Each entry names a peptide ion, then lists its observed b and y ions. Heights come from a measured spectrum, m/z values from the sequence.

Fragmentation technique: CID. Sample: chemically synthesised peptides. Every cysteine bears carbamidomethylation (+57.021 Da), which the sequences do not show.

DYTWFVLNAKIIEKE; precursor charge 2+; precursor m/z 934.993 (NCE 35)
276.155		0.05 y2
380.145		0.04 b3
405.198		0.12 y3
518.282		0.17 y4
529.316		0.10 y9 2+
566.225		0.03 b4
578.850		0.03 y10 2+
631.366		0.11 y5
652.385		0.80 y11 2+
713.293		0.14 b5
745.424		0.18 y12 2+
759.461		0.22 y6
795.948		0.14 y13 2+
797.419		0.19 b13 2+
812.361		0.22 b6
830.498		0.16 y7
861.467		0.61 b14 2+
877.480		0.17 y14 2+
925.445		1.00 b7
944.541		0.14 y8
1039.488		0.05 b8
1057.625		0.18 y9
1110.526		0.12 b9
1156.694		0.29 y10
1303.762		0.13 y11
1351.704		0.17 b11
1464.789		0.06 b12
1489.841		0.02 y12
1590.889		0.01 y13
1593.831		0.10 b13

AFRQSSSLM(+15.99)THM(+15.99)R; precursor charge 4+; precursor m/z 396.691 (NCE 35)
175.119		0.04 y1
187.425		0.01 y4 3+
188.111		0.01 b3 2+
219.113		0.09 b2
236.437		0.01 y5 3+
252.140		0.10 b4 2+
280.634		0.02 y4 2+
295.656		0.13 b5 2+
303.142		0.07 y7 3+
322.154		0.06 y2
332.153		0.07 y8 3+
339.172		0.18 b6 2+
354.152		0.10 y5 2+
361.164		0.07 y9 3+
375.214		0.14 b3
382.688		0.11 b7 2+
403.850		0.01 y10 3+
410.694		0.21 y6 2+
439.230		0.04 b8 2+
454.210		1.00 y7 2+
455.884		0.80 y11 3+
459.213		0.05 y3
470.548		0.03 b12 3+
497.726		0.45 y8 2+
503.272		0.11 b4
504.906		0.54 y12 3+
512.748		0.02 b9 2+
541.242		0.15 y9 2+
560.261		0.03 y4
563.271		0.01 b10 2+
590.305		0.04 b5
605.271		0.01 y10 2+
677.337		0.01 b6
683.322		0.01 y11 2+
705.319		0.01 b12 2+
707.296		0.01 y5
764.369		0.01 b7
820.380		0.01 y6
877.453		0.01 b8

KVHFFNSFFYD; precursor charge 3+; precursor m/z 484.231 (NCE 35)
183.118		0.01 b3 2+
228.171		0.01 b2
297.108		0.11 y2
330.187		0.01 b5 2+
365.230		0.01 b3
387.208		0.01 b6 2+
430.724		0.01 b7 2+
444.177		0.01 y3
504.259		0.05 b8 2+
512.298		0.01 b4
577.793		0.35 b9 2+
591.245		0.01 y4
612.261		0.01 y9 2+
659.324		1.00 b10 2+
659.366		1.00 b5
678.277		0.01 y5
773.409		0.01 b6
792.320		0.01 y6
860.441		0.01 b7
1007.510		0.01 b8
1154.578		0.01 b9

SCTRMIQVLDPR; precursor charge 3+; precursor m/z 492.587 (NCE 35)
175.119		0.05 y1
194.103		0.01 y3 2+
248.070		0.03 b2
250.645		0.01 y4 2+
253.113		0.01 b4 2+
272.172		0.91 y2
300.179		0.02 y5 2+
318.633		0.01 b5 2+
349.118		0.01 b3
364.208		0.01 y6 2+
375.175		0.04 b6 2+
387.199		0.04 y3
420.751		0.01 y7 2+
439.205		0.18 b7 2+
486.271		0.12 y8 2+
500.283		0.05 y4
505.219		0.01 b4
545.281		0.15 b9 2+
564.321		0.03 y9 2+
599.351		0.23 y5
602.794		1.00 b10 2+
614.845		0.18 y10 2+
636.259		0.02 b5
651.321		0.02 b11 2+
727.410		0.04 y6
749.343		0.08 b6
840.494		0.01 y7
877.402		0.06 b7
971.534		0.01 y8
976.470		0.01 b8

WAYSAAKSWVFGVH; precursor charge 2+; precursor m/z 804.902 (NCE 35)
255.145		0.03 y2
258.124		0.06 b2
312.167		0.12 y3
416.211		0.04 y7 2+
421.187		0.07 b3
433.214		0.01 b8 2+
459.235		0.32 y4
480.259		0.02 y8 2+
508.219		0.03 b4
515.777		0.02 y9 2+
526.253		0.01 b9 2+
551.296		0.08 y10 2+
558.303		0.19 y5
575.788		0.02 b10 2+
579.256		0.08 b5
594.812		0.15 y11 2+
649.322		0.04 b11 2+
650.293		0.18 b6
676.343		1.00 y12 2+
677.833		0.04 b12 2+
711.862		0.22 y13 2+
727.367		0.07 b13 2+
744.383		0.21 y6
778.388		0.18 b7
831.415		0.58 y7
865.420		0.13 b8
959.510		0.42 y8
1030.547		0.46 y9
1051.500		0.12 b9
1101.584		0.25 y10
1150.568		0.35 b10
1188.616		0.32 y11
1297.636		0.20 b11
1351.679		0.13 y12
1354.658		0.11 b12
1422.716		0.01 y13
1453.726		0.91 b13

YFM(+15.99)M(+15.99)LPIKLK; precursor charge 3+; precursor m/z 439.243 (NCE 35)
147.113		0.02 y1
251.192		0.01 y4 2+
260.197		0.02 y2
299.718		0.09 y5 2+
311.139		0.17 b2
356.260		0.01 y6 2+
388.292		0.04 y3
429.778		0.06 y7 2+
458.174		0.03 b3
501.376		0.04 y4
503.295		1.00 y8 2+
528.766		0.01 b8 2+
576.830		0.88 y9 2+
585.309		0.03 b9 2+
598.429		0.25 y5
605.210		0.15 b4
711.513		0.02 y6
718.294		0.04 b5
815.347		0.01 b6
858.548		0.01 y7
928.431		0.02 b7
1056.526		0.01 b8

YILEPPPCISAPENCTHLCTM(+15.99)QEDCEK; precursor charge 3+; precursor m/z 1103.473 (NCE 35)
340.631		0.02 y5 2+
390.239		0.23 b3
436.186		0.11 y3
478.178		0.01 y7 2+
519.281		0.93 b4
528.702		0.02 y8 2+
551.213		0.10 y4
616.334		0.10 b5
665.260		0.03 y10 2+
680.256		0.05 y5
713.387		0.08 b6
784.313		0.04 y12 2+
808.314		0.07 y6
810.440		0.05 b7
921.350		0.16 y14 2+
970.470		0.07 b8
985.871		0.07 y15 2+
990.453		0.20 b17 2+
1034.397		0.70 y16 2+
1056.397		0.27 y8
1069.916		0.45 y17 2+
1083.554		0.41 b9
1113.432		0.27 y18 2+
1127.010		0.05 b19 2+
1169.974		0.10 y19 2+
1170.586		0.18 b10
1216.428		0.11 y9
1241.623		0.18 b11
1249.989		0.06 y20 2+
1251.052		0.10 b21 2+
1315.081		0.07 b22 2+
1329.512		0.14 y10
1379.603		0.06 b23 2+
1437.116		0.07 b24 2+
1466.571		0.02 y11
1467.719		0.06 b13
1516.632		1.00 y25 2+
1517.131		1.00 b25 2+
1567.619		0.03 y12
1581.653		0.05 b26 2+
1581.762		0.05 b14
1727.649		0.01 y13
1741.792		0.01 b15
1841.692		0.01 y14
1842.840		0.02 b16
1970.735		0.01 y15

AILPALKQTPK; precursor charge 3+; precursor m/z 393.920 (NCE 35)
147.113		0.01 y1
173.110		0.01 y3 2+
185.128		0.08 b2
237.140		0.01 y4 2+
244.166		0.01 y2
298.213		0.01 b3
301.187		0.01 y5 2+
345.213		0.01 y3
354.244		0.01 b7 2+
357.729		0.01 y6 2+
395.265		0.01 b4
441.774		0.07 y8 2+
466.302		0.01 b5
468.797		0.01 b9 2+
473.272		0.01 y4
498.316		1.00 y9 2+
554.858		0.07 y10 2+
579.386		0.01 b6
601.367		0.01 y5
707.481		0.01 b7
714.451		0.01 y6
785.488		0.01 y7
835.540		0.01 b8
882.541		0.01 y8
936.588		0.01 b9